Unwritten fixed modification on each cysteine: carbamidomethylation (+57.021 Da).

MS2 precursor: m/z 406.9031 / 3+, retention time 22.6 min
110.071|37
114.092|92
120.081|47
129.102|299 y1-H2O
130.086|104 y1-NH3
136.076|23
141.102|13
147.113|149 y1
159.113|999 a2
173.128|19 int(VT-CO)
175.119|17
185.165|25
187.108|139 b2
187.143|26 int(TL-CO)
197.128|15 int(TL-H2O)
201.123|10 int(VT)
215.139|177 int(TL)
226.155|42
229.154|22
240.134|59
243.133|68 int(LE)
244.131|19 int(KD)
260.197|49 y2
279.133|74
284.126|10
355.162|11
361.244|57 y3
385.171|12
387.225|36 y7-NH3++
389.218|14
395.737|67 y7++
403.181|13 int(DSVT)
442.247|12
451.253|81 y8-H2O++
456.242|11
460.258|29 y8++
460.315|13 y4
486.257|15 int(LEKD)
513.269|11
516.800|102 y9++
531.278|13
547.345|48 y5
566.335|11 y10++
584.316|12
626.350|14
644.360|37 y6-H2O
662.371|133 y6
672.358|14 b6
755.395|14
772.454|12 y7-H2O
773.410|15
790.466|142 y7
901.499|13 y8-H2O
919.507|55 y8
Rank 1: SVLEKDSVTLK
Confidence in the match: 99%
Other possibilities: none found
PTMs: none | Chemical formula: C53H95N13O19 | Calculated monoisotopic mass: 1217.6867 Da | Backbone bonds with an ion: 10 of 10 | Protein: Low affinity immunoglobulin gamma Fc region receptor III-B (FCGR3B, O75015) | Location: 36-46 | Measured neutral mass: 1217.687 Da

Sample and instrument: The sample comes from Homo sapiens. Sample conditions: material: urine; clinical group: healthy; extract: protein fraction (ultrafiltration retentate, digested); fraction: fraction 6; method: LC-MS/MS, Q Exactive. The method of fragmentation was HCD.